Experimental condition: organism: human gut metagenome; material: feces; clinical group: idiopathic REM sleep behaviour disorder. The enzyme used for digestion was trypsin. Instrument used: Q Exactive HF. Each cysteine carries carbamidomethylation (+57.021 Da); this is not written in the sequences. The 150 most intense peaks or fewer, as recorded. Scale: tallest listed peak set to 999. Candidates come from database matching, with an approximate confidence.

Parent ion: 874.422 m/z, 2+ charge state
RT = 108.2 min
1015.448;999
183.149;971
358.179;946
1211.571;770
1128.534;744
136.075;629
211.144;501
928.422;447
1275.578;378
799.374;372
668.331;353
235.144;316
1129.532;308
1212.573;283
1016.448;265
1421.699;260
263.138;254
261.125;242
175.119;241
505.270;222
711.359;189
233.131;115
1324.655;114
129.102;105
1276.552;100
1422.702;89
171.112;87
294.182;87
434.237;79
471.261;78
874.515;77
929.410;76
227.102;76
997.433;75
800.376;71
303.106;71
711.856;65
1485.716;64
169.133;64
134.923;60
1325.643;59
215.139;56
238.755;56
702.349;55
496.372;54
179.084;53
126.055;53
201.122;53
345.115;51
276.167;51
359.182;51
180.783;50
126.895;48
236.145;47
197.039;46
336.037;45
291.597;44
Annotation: 175.12 -> y1 +R; 276.17 -> y2 +T; 434.24 -> y4 +SA; 505.27 -> y5 +A; 668.33 -> y6 +Y; 799.37 -> y7 +M; 928.42 -> y8 +E; 1015.45 -> y9 +S; 1128.53 -> y10 +L; 1275.58 -> y11 +M[Oxidation]; 1485.72 -> y13 +PI; 263.14 -> b2 +VY; 997.43 -> y9-18; 1211.57 -> y11-64; 1324.66 -> y12-64; 235.14 -> a2; 183.15 -> internal-PI-28; 201.12 -> internal-LS; 211.14 -> internal-PI; 233.13 -> internal-YP-28; 261.13 -> internal-YP; 358.18 -> internal-PIM[Oxidation]; 471.26 -> internal-PIM[Oxidation]L; 136.08 -> imm Y; 236.15 -> a2 13C; 359.18 -> internal-PIM[Oxidation] 13C; 800.38 -> y7 13C; 1016.45 -> y9 13C; 1129.53 -> y10 13C; 1212.57 -> y11-64 13C
Assignment: VYPIM[Oxidation]LSEMYASATR [very high, 99%]
Mods: oxidation on M5
Elemental formula: C77H122N18O24S2